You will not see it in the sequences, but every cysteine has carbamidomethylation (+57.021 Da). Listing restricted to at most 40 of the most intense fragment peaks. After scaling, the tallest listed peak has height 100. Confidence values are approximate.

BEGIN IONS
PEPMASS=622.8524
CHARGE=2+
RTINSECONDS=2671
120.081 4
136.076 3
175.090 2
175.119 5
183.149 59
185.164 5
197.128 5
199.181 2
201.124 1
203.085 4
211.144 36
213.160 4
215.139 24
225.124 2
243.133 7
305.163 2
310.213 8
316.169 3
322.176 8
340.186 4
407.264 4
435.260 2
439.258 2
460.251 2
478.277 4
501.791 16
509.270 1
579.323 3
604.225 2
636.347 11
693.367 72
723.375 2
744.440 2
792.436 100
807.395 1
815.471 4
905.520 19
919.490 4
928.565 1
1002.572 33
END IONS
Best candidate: ELPIVGGTGVFR, 0.99
Modifications: none | Molecular formula: C57H93N15O16 | Calculated mass: 1243.6925 Da | Bond coverage: 8 of 11 | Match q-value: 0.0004 | Protein: Dirigent protein (OLEA9_A045932, A0A8S0SI36) | Protein positions: 188-199 | Neutral mass: 1243.690 Da | Order taken from the database: E1-L2, G9-F11
Peak identities: 120.081 is Imm-F | 175.119 is y(1) | 183.149 is internal-LP-CO | 185.164 is internal-IV-CO | 211.144 is internal-LP | 213.160 is internal-IV | 215.139 is a(2) | 225.124 is b(2)-H2O | 243.133 is b(2) | 305.163 is y(2)-NH3 | 310.213 is internal-PIV | 322.176 is b(3)-H2O | 340.186 is b(3) | 435.260 is b(4)-H2O | 478.277 is y(4) | 501.791 is y(10)++ | 579.323 is y(5) | 636.347 is y(6) | 693.367 is y(7) | 792.436 is y(8) | 905.520 is y(9) | 1002.572 is y(10)

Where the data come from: The sample originates from Olea europaea subsp. europaea. Conditions of this sample: strain: cultivar Galega vulgar, embryogenic line; material: conditioned culture medium (secretome). The protease used was trypsin. Spectra were acquired on Orbitrap Exploris 240.